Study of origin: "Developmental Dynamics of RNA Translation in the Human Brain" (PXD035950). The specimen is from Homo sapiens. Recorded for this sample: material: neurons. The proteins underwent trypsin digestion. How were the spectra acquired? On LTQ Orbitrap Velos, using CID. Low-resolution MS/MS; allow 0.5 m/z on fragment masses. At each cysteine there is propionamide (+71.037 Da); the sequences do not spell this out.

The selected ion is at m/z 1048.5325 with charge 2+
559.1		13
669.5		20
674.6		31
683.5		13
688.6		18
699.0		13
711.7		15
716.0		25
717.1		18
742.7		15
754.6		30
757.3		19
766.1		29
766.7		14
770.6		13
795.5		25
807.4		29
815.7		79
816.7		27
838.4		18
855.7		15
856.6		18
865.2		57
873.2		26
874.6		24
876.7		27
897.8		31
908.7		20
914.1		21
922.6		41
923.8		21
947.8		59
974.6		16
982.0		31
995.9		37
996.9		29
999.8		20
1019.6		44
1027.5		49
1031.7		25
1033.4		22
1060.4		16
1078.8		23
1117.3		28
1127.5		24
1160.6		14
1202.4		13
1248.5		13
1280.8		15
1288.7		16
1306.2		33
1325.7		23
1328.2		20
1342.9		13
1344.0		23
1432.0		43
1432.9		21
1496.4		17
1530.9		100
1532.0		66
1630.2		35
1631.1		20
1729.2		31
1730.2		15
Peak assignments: 1078.8 [y10], 876.7 [b8], 947.8 [b9 +A], 1432.0 [b14], 1530.9 [b15 +V], 1630.2 [b16 +V], 815.7 [b16++], 1729.2 [b17 +V], 865.2 [b17++], 1432.9 [b14 isotope], 1532.0 [b15 isotope], 1631.1 [b16 isotope], 1730.2 [b17 isotope]
Matches:
#1 TAFQEALDAAGDKLVVVDFS (low, 45%)
Observed mass: 2095.050 Da